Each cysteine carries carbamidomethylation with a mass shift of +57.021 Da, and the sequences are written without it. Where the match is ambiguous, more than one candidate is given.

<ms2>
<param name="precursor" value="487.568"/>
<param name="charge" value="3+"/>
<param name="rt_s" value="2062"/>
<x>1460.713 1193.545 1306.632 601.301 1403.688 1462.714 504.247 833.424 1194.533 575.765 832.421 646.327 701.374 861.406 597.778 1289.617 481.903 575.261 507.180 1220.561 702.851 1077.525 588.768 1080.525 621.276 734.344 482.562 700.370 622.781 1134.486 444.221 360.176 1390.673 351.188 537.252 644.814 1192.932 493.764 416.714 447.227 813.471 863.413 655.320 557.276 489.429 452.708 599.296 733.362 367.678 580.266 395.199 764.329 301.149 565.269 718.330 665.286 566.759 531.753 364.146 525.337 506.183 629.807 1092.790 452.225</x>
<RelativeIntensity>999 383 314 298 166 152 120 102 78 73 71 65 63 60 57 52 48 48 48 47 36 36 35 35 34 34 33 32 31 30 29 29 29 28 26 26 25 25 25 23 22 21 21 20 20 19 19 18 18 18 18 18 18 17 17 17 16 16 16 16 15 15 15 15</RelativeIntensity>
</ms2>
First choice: GPIDVLLVPGGGGTR + an iron(III) ion in place of three protons (+52.911 Da) (site open)
Assignment confidence: 90%
Source protein: DJ-1/PfpI domain-containing protein (PDIGIT_LOCUS3935, A0A9W4XGD2) | Location: 134-148 | Species: Periconia digitata | Neutral mass: 1459.682 Da
Fragment annotation: 447.227: y5, 481.903: precursor-NH3+++, 504.247: y6, 588.768: y12-NH3++, 601.301: y7, 644.814: y13-H2O++, 700.370: y8, 813.471: y9, 1193.545: y12, 1289.617: y13-NH3, 1306.632: y13, 1403.688: y14

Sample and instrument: The sample analysed here came from Periconia digitata. Experimental condition: strain: Y3 (CNCM I-4278); material: mycelium. The protein sample was treated with trypsin for digestion. What were the spectra measured on? timsTOF Pro.